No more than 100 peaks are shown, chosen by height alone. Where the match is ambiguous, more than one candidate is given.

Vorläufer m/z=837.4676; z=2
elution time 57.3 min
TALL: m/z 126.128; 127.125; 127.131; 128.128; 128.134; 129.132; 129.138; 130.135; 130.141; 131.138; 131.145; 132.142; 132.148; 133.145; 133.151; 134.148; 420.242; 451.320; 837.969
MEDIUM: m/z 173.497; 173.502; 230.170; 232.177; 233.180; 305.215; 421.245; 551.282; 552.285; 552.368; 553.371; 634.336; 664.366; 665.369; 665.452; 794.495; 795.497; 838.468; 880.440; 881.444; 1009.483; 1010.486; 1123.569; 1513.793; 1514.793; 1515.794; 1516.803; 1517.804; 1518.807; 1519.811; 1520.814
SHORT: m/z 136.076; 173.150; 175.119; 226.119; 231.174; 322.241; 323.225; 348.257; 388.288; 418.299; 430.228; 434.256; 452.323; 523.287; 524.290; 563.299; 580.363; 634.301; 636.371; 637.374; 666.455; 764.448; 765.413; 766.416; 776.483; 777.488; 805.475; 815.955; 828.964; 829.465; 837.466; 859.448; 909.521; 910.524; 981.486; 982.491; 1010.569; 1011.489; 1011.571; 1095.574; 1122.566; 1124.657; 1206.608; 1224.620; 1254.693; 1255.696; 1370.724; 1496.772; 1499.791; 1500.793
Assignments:
m/z 451.320: y1+ +K[+304.2071]
m/z 552.368: y2+ +T
m/z 665.452: y3+ +I
m/z 794.495: y4+ +E
m/z 909.521: y5+ +D
m/z 1010.569: y6+ +T
m/z 1254.693: y8+ +ML
m/z 420.242: b1+ +[+304.2071]-D
m/z 551.282: b2+ +M
m/z 664.366: b3+ +L
m/z 765.413: b4+ +T
m/z 880.440: b5+ +D
m/z 1009.483: b6+ +E
m/z 1122.566: b7+ +I
m/z 776.483: y4-H2O+
m/z 523.287: a2+
m/z 636.371: a3+
m/z 981.486: a6+
m/z 837.466: p++
m/z 305.215: intact tag
m/z 126.128: reporter
m/z 127.125: reporter
m/z 127.131: reporter
m/z 128.128: reporter
m/z 128.134: reporter
m/z 129.132: reporter
m/z 129.138: reporter
m/z 130.135: reporter
m/z 130.141: reporter
m/z 131.138: reporter
m/z 131.145: reporter
m/z 132.142: reporter
m/z 132.148: reporter
m/z 133.145: reporter
m/z 133.151: reporter
m/z 134.148: reporter
m/z 421.245: b1+ isotope
m/z 452.323: y1+ isotope
m/z 552.285: b2+ isotope
m/z 553.371: y2+ isotope
m/z 637.374: a3+ isotope
m/z 665.369: b3+ isotope
m/z 666.455: y3+ isotope
m/z 766.416: b4+ isotope
m/z 795.497: y4+ isotope
m/z 881.444: b5+ isotope
m/z 1010.486: b6+ isotope
m/z 1011.489: b6+ 2nd isotope
m/z 1011.571: y6+ isotope
Possible identities:
#1 [+304.2071]-DMLTDEITK[+304.2071] [0.99]
Mods: a TMTpro tag on the N-terminus and a TMTpro tag on K9
Formula: C60[13C]14H126N12[15N]4O24S
Error: +0.2 ppm
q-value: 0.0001

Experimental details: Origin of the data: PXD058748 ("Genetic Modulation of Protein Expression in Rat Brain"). The sample originates from Rattus norvegicus. Sample conditions: material: whole brain. enzyme=trypsin. Acquired on Orbitrap Fusion with HCD.